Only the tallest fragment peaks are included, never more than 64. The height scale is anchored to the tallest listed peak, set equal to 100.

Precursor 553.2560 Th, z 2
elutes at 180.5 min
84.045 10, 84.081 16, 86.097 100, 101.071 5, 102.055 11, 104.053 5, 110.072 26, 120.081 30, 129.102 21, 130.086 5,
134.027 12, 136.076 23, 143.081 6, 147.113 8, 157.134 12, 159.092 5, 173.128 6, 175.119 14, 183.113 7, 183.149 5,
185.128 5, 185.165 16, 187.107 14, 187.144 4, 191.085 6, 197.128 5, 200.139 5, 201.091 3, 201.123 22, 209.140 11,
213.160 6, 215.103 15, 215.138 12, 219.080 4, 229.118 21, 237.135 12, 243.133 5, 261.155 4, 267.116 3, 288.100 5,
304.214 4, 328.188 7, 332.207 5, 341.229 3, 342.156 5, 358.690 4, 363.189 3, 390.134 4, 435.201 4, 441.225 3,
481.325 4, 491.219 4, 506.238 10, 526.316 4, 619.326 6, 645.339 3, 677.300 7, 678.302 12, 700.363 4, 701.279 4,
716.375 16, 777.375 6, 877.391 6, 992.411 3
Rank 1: LDC(cm)PLAMER (99%)
Chemical formula: C45H76N12O16S2
Precursor error: +2.8 ppm
Intensity explained: 37%
Bonds covered: 7 of 8
Peak assignments: {"Imm-E-H2O": 84.05, "Imm-L/I": 86.10, "Imm-E": 102.06, "Imm-M": 104.05, "y1": 175.12, "a2": 201.12, "b2": 229.12, "y6^2": 358.69, "b3": 390.13, "y3": 435.20, "y4": 506.24, "y5": 619.33, "y6": 716.38, "y7": 877.39, "y8": 992.41}

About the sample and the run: Species listed for the study: Callithrix jacchus and Mus musculus. Conditions of this sample: health: normal; time: adult; extract: postsynaptic density fraction. For digestion, trypsin was used. Instrument and fragmentation method: Q Exactive HF-X, HCD.